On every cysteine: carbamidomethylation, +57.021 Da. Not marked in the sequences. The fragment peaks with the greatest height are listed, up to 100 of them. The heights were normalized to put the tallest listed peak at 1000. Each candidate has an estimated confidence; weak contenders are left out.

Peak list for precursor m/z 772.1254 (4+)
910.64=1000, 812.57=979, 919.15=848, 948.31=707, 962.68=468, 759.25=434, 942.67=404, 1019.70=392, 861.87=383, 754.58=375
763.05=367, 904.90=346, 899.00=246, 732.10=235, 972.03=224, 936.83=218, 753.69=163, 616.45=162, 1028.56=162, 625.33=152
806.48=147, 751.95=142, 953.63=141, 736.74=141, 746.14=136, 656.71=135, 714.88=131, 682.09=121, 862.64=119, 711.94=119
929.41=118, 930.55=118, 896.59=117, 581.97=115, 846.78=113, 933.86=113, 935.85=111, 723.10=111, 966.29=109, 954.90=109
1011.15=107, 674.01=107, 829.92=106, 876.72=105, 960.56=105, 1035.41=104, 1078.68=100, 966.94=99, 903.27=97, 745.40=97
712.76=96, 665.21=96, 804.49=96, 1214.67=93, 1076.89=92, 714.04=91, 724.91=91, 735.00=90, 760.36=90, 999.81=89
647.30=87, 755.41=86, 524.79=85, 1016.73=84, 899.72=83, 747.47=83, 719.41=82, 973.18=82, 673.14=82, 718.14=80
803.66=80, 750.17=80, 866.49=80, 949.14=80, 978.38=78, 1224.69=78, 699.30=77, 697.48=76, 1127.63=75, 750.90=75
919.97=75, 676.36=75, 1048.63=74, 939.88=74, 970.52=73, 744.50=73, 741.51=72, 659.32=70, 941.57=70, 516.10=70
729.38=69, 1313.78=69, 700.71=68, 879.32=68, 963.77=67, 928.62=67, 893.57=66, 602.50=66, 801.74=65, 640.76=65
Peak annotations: 524.79: b10++ | 581.97: b11++ | 625.33: b12++ | 697.48: y12++ | 732.10: b14++ | 812.57: y7 or y14++ | 846.78: b16++ | 861.87: y15++ | 910.64: y24+++ | 919.15: y16++ | 948.31: y25+++ | 962.68: y17++ | 1019.70: y18++ | 1048.63: b10 | 1313.78: b24++
Peptide: DGAINKGDYNNSNVDDLINQLNHTVDVK - very strong
Modifications: none; Chemical formula: C129H205N39O49; Calculated monoisotopic mass: 3084.4748 Da; Precursor mass error: -0.8 ppm; Bond coverage: 9 of 27; Protein: ABC transporter, substrate-binding protein (NWMN_0173, A0A0H3KDN6); Species: Staphylococcus aureus; Observed mass: 3084.472 Da; Order taken from the database: D1-A3, N5-N10, L17-T24, V25-K28

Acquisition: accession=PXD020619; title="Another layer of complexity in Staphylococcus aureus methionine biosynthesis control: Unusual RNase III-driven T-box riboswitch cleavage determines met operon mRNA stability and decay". The sample under study is from Staphylococcus aureus subsp. aureus str. Newman. Enzyme used for proteolysis: trypsin. The method of fragmentation was CID. MS2 resolution: low (0.5 m/z tolerance).